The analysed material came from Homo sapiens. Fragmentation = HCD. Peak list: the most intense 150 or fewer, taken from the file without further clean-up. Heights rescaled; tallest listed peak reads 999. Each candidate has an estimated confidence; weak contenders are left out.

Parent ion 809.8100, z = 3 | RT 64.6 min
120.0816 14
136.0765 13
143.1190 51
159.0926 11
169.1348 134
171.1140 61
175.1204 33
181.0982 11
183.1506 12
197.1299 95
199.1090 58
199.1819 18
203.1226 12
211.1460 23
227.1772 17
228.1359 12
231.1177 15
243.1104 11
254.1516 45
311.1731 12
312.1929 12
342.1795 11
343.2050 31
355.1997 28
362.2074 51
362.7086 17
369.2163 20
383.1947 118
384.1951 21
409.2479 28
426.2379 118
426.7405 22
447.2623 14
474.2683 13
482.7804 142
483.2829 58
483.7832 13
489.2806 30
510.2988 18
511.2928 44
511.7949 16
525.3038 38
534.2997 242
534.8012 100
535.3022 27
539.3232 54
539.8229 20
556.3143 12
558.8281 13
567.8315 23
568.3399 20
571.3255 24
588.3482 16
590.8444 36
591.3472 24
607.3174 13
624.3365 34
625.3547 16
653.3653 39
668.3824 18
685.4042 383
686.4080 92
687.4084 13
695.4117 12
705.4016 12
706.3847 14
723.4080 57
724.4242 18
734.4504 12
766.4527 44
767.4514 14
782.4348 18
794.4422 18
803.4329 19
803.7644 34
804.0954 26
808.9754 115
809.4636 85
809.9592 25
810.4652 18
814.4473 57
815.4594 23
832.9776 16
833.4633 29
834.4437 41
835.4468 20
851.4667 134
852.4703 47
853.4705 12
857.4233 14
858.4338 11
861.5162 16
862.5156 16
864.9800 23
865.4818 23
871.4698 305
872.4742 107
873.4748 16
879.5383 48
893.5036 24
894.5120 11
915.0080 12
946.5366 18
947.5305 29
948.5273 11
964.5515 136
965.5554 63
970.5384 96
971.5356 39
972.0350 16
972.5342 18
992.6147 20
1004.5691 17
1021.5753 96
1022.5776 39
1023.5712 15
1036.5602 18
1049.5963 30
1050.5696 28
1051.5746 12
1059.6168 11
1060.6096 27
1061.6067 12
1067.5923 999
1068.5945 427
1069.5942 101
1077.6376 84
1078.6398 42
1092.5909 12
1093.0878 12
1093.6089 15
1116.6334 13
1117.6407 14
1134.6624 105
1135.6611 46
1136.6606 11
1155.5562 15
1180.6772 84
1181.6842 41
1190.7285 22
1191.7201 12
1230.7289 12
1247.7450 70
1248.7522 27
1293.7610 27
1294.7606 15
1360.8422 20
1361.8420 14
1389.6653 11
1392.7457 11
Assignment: AVPTPLTNVQILLPVGEPVTNVR, probability 0.99
Monoisotopic mass: 2426.3897 Da | Backbone bonds with an ion: 14 of 22 | Species: Homo sapiens | Precursor neutral mass: 2426.408 Da
Identified fragments: 175.1204 y1 | 489.2806 y4 | 588.3482 y5 | 685.4042 y6 | 343.2050 y6++ | 814.4473 y7 | 871.4698 y8 | 970.5384 y9 | 1067.5923 y10 | 534.2997 y10++ | 1180.6772 y11 | 590.8444 y11++ | 1293.7610 y12 | 171.1140 b2 | 369.2163 b4 | 794.4422 b8 | 1021.5753 b10 | 1134.6624 b11 | 1247.7450 b12 | 1360.8422 b13 | 571.3255 y5-NH3 | 668.3824 y6-NH3 | 1050.5696 y10-NH3 | 695.4117 y13-NH3++ | 1117.6407 b11-NH3 | 1230.7289 b12-NH3 | 143.1190 a2 | 766.4527 a8 | 169.1348 int(VP-CO) | 181.0982 int(PT-H2O) | 183.1506 int(PL-CO) | 197.1299 int(VP) | 199.1090 int(PT) | 199.1819 int(IL-CO) | 211.1460 int(PL) | 227.1772 int(IL) | 228.1359 int(VQ) | 254.1516 int(PVG) | 312.1929 int(TPL) | 342.1795 int(NVQ) | 383.1947 int(PVGE) | 409.2479 int(PTPL) | 426.2379 int(PLTN) | 510.2988 int(PTPLT) | 511.2928 int(PVTNV) | 525.3038 int(PLTNV) | 624.3365 int(PTPLTN) | 653.3653 int(PLTNVQ) | 384.1951 int(PVGE) isotope | 534.8012 y10++ isotope | 535.3022 y10++ 2nd isotope | 591.3472 y11++ isotope | 686.4080 y6 isotope | 687.4084 y6 2nd isotope | 767.4514 a8 isotope | 872.4742 y8 isotope | 873.4748 y8 2nd isotope | 971.5356 y9 isotope | 972.5342 y9 2nd isotope | 1022.5776 b10 isotope | 1051.5746 y10-NH3 isotope | 1068.5945 y10 isotope | 1069.5942 y10 2nd isotope | 1135.6611 b11 isotope | 1136.6606 b11 2nd isotope | 1181.6842 y11 isotope | 1248.7522 b12 isotope | 1294.7606 y12 isotope | 1361.8420 b13 isotope